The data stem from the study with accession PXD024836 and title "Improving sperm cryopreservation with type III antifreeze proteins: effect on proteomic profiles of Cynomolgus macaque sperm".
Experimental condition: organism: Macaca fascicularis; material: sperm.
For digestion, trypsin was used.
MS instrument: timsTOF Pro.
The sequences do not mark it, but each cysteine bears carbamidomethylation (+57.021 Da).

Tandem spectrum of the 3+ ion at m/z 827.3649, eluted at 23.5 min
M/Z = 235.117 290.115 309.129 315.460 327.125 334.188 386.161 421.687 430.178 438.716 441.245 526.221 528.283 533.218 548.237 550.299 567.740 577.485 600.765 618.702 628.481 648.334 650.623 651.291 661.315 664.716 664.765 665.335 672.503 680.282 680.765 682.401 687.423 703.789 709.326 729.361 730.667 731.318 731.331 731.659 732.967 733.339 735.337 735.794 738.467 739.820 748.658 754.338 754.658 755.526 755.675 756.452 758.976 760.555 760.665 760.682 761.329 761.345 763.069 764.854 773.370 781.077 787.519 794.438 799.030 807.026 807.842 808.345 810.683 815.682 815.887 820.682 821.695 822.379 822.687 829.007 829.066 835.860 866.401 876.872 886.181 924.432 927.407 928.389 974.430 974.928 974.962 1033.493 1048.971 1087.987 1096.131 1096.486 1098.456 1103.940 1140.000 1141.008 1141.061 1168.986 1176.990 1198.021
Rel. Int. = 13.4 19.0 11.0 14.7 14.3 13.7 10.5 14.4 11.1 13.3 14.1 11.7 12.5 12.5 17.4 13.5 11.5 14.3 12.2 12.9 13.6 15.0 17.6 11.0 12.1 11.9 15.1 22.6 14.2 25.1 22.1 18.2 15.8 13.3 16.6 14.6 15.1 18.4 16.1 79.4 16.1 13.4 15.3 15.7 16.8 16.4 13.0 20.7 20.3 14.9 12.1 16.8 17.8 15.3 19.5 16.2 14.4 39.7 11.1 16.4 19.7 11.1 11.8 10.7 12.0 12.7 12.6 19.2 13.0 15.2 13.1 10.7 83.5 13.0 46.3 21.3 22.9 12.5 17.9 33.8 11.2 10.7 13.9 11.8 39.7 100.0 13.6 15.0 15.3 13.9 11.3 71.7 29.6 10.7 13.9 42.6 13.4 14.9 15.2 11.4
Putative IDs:
1) SNSPFPVHPGTPECCTHEGLEK: 0.55
Fragment matches: {"parent-NH3^3": 821.695, "y19^2": 1096.486, "y17^2": 974.430, "y11^2": 680.282, "b14^2": 754.338, "y14^2 13C": 808.345, "b8": 866.401, "y19^3": 731.331, "b7": 729.361, "y19-NH3^2": 1087.987, "y20^2": 1140.000, "y14^2": 807.842, "b4": 386.161}